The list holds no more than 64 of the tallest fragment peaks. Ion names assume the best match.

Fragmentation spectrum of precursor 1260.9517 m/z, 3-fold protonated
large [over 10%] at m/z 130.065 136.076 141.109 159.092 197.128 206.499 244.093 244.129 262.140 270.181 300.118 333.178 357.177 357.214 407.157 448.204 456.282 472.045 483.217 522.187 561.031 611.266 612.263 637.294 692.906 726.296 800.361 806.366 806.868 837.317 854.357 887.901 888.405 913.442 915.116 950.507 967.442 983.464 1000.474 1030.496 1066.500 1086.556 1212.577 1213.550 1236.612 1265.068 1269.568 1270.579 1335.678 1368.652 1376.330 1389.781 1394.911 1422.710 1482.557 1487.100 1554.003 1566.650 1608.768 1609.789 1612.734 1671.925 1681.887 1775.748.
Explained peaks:
- y2, 262.140
- y3, 333.178
- y4, 448.204
- y5, 611.266
- y6, 726.296
- y7, 854.357
- y8, 967.442
- y9, 1066.500
- y11, 1236.612
- y12, 1335.678
- y13, 1422.710
- y14, 1608.768
- b3, 300.118
- b6, 637.294
- b7, 800.361
- b8, 913.442
- b9, 1000.474
- b11, 1212.577
- b12, 1269.568
- b13, 1368.652
- b15++, 806.366
- b16++, 887.901
- b19++, 1030.496
- y2-H2O, 244.129
- y7-NH3, 837.317
- NE internal, 244.093
- VGL internal, 270.181
- IQD internal, 357.177
- SVGL internal, 357.214
- NEY internal, 407.157
- PN[+0.9840]GVN internal, 483.217
- QDYD internal, 522.187
- PN[+0.9840]GVNE internal, 612.263
- Y immonium, 136.076
- W immonium, 159.092
- b15++ isotope, 806.868
- b16++ isotope, 888.405
- b12 isotope, 1270.579
Putative IDs: {"SPDSLHYISPN[+0.9840]GVNEYLTALWSVGLVIQDYDADK": "99%"}
Precursor error: +3.3 ppm | Protein match: Copine-3 (CPNE3, O75131) | Residues: 307-340 | Species: Homo sapiens | Neutral mass: 3779.833 Da

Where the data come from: Material from Homo sapiens was analysed. Experimental condition: clinical group: histologically normal; time: fetal; material: gut; extract: SDS-PAGE gel protein fractionation; method: gel fractionation, LTQ Orbitrap Velos; fraction: 15. Digestion of the proteins employed trypsin. Method used for fragmentation: HCD.